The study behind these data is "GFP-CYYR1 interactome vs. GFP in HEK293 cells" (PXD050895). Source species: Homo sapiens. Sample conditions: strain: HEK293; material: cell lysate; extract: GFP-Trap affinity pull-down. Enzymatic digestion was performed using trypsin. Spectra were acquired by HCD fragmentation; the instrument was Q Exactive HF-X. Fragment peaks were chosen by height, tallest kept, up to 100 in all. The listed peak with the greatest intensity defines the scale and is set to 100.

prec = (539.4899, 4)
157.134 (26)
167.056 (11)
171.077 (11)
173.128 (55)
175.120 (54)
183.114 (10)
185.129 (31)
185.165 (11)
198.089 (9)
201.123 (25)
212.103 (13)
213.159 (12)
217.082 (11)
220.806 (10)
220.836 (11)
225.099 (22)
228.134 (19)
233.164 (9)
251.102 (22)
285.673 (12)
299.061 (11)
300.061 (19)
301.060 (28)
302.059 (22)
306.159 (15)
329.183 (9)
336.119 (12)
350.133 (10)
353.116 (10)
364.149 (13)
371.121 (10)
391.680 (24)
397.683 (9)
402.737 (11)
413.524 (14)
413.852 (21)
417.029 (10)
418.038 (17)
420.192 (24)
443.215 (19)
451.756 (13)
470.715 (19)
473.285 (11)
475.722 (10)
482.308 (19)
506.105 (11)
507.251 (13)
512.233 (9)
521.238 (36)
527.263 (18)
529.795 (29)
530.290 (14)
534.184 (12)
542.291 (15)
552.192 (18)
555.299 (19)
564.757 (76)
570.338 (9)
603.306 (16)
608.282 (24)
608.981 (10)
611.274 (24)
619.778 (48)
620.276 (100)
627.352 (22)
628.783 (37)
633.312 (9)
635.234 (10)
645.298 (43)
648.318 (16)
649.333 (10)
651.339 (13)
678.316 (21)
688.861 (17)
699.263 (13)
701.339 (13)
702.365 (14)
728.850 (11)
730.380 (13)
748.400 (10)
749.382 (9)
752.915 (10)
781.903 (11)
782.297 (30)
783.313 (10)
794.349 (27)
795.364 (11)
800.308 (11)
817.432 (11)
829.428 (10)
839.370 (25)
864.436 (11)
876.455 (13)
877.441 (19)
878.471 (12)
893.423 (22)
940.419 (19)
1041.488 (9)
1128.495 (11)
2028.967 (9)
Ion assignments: y1 +R (175.120) | y2 +M (306.159) | y3 +H (443.215) | y4 +V (542.291) | y5 +C (645.298) | y6++ +H (391.680) | y7 +G (839.370) | y7++ (420.192) | y8 +T (940.419) | y8++ (470.715) | y9 +T (1041.488) | y9++ (521.238) | y10 +S (1128.495) | y10++ (564.757) | y11++ +Q (628.783) | y12++ +V (678.316) | y13++ +T (728.850) | b3 +YGD (336.119) | b5 +SE (552.192) | b6 +F (699.263) | b7 +T (800.308) | y9-H2O++ (512.233) | y11-H2O++ (619.778) | y11-NH3++ (620.276) | b5-H2O (534.184) | b7-H2O (782.297) | internal-TVQ (329.183) | internal-SEF (364.149)
Best match: YGDSEFTVQSTTGHCVHMR (99%)
PTMs: none; Molecular formula: C90H135N27O31S2; Calculated mass: 2153.9259 Da; Precursor mass error: +2.1 ppm; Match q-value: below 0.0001; From protein: Heterogeneous nuclear ribonucleoprotein F (HNRNPF, P52597); Location: 276-294; Taxon: Homo sapiens; Neutral mass: 2153.930 Da; Order taken from the database: Y1-D3, S4-E5